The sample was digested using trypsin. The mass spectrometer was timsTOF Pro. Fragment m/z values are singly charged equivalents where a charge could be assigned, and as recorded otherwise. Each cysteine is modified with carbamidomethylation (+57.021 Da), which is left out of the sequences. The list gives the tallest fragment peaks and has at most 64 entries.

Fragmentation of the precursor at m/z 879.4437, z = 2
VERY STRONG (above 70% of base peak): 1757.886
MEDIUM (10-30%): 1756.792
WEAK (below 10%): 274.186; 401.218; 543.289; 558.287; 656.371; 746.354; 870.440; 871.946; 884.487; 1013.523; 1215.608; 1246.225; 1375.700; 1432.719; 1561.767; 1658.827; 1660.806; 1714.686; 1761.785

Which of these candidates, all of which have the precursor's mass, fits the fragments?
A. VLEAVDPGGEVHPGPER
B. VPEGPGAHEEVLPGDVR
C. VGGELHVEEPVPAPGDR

B fits best. Series b and y, matched ions: 2 for A, 10 for B and 1 for C.

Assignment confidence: high, 99%
Peak annotations:
274.186 y2
543.289 y5
656.371 y6
870.440 precursor-H2O++
884.487 y8
1013.523 y9
1215.608 b12
1375.700 y13
1432.719 y14
1561.767 y15
1658.827 y16
1757.886 precursor